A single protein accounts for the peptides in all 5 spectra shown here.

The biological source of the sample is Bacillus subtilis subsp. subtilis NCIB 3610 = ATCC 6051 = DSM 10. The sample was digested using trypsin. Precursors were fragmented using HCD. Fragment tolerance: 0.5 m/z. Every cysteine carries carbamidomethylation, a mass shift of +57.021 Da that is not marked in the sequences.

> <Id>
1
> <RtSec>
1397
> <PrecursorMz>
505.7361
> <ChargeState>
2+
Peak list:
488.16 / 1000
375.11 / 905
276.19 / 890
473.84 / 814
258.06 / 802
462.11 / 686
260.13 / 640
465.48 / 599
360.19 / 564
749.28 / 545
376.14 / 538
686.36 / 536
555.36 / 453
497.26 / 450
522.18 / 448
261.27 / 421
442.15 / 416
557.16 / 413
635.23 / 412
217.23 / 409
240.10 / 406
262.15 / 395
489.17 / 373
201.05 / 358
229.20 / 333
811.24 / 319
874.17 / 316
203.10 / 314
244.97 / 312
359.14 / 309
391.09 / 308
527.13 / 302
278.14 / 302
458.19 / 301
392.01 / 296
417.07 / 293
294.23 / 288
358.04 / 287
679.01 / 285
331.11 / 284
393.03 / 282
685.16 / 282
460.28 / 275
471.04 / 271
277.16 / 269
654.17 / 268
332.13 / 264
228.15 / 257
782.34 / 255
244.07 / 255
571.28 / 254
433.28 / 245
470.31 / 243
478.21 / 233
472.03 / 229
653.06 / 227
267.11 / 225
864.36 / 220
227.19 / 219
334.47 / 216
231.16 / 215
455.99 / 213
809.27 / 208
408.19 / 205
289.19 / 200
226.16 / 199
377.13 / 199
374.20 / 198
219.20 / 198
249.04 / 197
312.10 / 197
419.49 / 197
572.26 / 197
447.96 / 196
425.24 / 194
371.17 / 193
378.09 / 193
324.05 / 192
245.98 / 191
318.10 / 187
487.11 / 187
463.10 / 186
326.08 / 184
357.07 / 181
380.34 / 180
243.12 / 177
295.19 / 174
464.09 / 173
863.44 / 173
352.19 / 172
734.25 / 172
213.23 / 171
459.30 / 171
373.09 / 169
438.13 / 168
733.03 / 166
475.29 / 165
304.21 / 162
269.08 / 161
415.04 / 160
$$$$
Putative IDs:
* M(ox)NNLM(ox)VEK, high, 99%
Labelled peaks: 375.11 is y(3), 276.19 is y(2), 749.28 is y(6), 522.18 is y(4), 635.23 is y(5), 244.97 is b(2)-NH3, 358.04 is b(3)-H2O, 244.07 is b(2)-H2O, 864.36 is b(7), 863.44 is y(7)

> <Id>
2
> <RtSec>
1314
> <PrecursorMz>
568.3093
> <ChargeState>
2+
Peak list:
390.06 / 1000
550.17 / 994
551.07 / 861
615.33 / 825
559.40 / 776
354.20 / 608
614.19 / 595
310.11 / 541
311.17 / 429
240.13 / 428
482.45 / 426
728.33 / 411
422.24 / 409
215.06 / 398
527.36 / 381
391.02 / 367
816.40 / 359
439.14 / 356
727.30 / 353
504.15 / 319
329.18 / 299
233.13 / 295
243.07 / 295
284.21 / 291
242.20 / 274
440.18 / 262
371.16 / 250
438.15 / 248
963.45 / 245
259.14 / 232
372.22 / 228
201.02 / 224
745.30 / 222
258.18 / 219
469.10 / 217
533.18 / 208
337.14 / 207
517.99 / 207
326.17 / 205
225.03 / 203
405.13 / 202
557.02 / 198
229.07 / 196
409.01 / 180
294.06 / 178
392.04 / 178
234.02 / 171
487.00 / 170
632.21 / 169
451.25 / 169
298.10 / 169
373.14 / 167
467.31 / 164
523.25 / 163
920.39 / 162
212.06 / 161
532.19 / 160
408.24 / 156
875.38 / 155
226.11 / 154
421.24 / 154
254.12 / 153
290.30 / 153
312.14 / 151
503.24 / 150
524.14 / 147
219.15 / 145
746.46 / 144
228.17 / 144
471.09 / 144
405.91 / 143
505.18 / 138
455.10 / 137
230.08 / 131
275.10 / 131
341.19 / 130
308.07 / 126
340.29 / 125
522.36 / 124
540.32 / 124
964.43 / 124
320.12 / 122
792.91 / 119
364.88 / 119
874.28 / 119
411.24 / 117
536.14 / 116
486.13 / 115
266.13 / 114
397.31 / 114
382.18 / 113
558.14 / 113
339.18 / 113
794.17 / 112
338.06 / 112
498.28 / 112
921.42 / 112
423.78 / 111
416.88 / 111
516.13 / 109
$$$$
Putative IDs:
* TAFALQNKDK, high, 99%
Labelled peaks: 390.06 is y(3), 559.40 is prec-H2O++, 482.45 is y(8)++, 816.40 is y(7), 504.15 is y(4) or b(5), 963.45 is y(8), 745.30 is y(6), 632.21 is y(5) or b(6), 964.43 is y(8) 13C, 320.12 is b(3), 874.28 is b(8)

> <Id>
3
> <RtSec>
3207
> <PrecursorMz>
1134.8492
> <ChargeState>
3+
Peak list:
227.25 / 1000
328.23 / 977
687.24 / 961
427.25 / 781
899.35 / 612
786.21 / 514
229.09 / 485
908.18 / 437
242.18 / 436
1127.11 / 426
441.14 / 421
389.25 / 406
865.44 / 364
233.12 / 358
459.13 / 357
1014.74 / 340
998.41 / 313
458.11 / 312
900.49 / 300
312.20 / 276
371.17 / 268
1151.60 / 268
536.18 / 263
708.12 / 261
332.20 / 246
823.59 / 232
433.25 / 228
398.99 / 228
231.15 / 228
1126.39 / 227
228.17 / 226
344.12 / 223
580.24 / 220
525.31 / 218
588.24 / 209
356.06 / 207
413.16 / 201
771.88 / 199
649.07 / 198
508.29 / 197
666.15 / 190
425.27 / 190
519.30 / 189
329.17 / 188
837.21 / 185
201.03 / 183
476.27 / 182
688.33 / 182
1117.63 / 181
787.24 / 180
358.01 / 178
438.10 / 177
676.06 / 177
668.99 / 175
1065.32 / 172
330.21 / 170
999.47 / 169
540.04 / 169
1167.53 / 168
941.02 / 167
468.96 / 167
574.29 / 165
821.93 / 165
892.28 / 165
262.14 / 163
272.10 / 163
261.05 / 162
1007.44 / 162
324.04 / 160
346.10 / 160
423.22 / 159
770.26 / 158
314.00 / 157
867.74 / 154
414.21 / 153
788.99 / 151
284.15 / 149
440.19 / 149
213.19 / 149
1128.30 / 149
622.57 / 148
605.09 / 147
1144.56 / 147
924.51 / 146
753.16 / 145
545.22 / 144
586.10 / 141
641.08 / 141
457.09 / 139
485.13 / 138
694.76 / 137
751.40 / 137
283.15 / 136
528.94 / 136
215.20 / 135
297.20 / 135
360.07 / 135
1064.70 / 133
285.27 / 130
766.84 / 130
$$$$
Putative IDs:
* LIMTEEANYCIAEAFNSGCTEVLVNDSHSK, high, 99%
Labelled peaks: 687.24 is y(6), 899.35 is y(8), 786.21 is y(7), 441.14 is b(4)-H2O or y(4)-NH3, 459.13 is b(4), 998.41 is y(9), 458.11 is y(4), 900.49 is y(8) 13C, 371.17 is y(3), 588.24 is b(5), 688.33 is y(6) 13C, 787.24 is y(7) 13C, 1065.32 is b(9), 999.47 is y(9) 13C, 770.26 is b(7)-H2O

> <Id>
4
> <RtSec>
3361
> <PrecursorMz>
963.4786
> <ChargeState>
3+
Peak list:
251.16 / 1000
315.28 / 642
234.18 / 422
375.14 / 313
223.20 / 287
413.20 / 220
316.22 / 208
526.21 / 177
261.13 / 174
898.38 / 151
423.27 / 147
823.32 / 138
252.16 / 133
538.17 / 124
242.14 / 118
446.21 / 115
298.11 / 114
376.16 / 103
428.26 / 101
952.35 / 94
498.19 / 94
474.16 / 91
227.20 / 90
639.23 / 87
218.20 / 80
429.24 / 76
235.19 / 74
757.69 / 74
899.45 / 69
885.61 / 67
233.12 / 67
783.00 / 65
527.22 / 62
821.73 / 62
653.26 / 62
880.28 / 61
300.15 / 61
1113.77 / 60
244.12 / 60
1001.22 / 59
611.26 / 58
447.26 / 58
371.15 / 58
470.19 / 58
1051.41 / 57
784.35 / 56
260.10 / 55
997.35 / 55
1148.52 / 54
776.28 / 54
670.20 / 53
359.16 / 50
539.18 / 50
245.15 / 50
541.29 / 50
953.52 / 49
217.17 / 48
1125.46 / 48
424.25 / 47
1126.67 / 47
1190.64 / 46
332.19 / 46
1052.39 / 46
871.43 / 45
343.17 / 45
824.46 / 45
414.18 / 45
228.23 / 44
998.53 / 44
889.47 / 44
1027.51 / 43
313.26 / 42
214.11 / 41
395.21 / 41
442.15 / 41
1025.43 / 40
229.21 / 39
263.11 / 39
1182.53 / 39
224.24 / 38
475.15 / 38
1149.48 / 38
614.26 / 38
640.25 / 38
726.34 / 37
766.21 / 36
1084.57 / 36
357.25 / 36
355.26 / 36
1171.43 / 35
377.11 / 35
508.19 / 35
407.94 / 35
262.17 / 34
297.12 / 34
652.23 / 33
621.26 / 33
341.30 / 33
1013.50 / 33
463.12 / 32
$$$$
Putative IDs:
* LHPEADLISGDVKPFSMVEGLDDTFR, high, 99%
Labelled peaks: 251.16 is b(2), 526.21 is y(9)++, 423.27 is y(3), 823.32 is y(7), 538.17 is y(4), 952.35 is y(8), 233.12 is b(2)-H2O, 653.26 is y(5), 1051.41 is y(9), 1148.52 is b(11), 776.28 is b(7), 539.18 is y(4) 13C, 953.52 is y(8) 13C, 424.25 is y(3) 13C, 1052.39 is y(9) 13C, 824.46 is y(7) 13C, 889.47 is b(8), 1182.53 is y(10), 1149.48 is b(11) 13C

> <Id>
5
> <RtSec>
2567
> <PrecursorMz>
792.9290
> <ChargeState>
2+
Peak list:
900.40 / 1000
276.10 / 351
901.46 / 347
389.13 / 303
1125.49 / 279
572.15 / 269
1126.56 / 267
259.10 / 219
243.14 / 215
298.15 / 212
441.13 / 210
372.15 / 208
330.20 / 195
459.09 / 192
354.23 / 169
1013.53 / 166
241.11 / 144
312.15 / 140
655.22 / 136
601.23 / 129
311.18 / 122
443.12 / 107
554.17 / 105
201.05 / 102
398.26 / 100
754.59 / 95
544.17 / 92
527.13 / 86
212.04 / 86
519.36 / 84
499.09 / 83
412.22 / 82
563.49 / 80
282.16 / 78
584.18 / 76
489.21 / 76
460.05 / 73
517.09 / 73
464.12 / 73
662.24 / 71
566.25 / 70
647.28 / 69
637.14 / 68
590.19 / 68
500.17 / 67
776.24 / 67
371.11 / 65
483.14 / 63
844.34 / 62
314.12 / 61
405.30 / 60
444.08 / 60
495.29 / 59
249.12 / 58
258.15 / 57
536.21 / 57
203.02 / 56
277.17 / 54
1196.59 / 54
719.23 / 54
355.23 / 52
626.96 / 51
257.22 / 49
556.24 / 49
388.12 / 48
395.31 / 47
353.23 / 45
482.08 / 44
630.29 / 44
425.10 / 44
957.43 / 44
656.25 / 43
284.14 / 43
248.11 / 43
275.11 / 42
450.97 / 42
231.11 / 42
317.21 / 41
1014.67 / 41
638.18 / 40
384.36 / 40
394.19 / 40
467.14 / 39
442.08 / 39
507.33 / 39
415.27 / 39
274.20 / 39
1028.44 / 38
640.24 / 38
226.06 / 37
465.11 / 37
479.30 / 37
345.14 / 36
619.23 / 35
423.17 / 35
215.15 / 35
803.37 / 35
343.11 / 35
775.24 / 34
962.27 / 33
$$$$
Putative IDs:
* EAEELIPNVTTAAVK, high, 98%
Labelled peaks: 900.40 is y(9), 901.46 is y(9) 13C, 572.15 is b(5), 441.13 is b(4)-H2O, 330.20 is b(3), 459.09 is b(4), 1013.53 is y(10), 312.15 is b(3)-H2O, 554.17 is b(5)-H2O, 201.05 is b(2), 544.17 is a(5), 489.21 is y(5), 460.05 is b(4) 13C, 590.19 is y(6), 371.11 is y(4)-NH3, 388.12 is y(4), 317.21 is y(3), 1014.67 is y(10) 13C, 442.08 is b(4)-H2O 13C, 803.37 is y(8)

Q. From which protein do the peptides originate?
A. D-aminopeptidase (dppA, P26902).

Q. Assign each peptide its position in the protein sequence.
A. LIMTEEANYCIAEAFNSGCTEVLVNDSHSK (33-62), MNNLMVEK (63-70), LHPEADLISGDVKPFSMVEGLDDTFR (71-96), EAEELIPNVTTAAVK (160-174), TAFALQNKDK (198-207).

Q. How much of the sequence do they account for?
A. Sequence coverage is 32% (89 of 274 residues).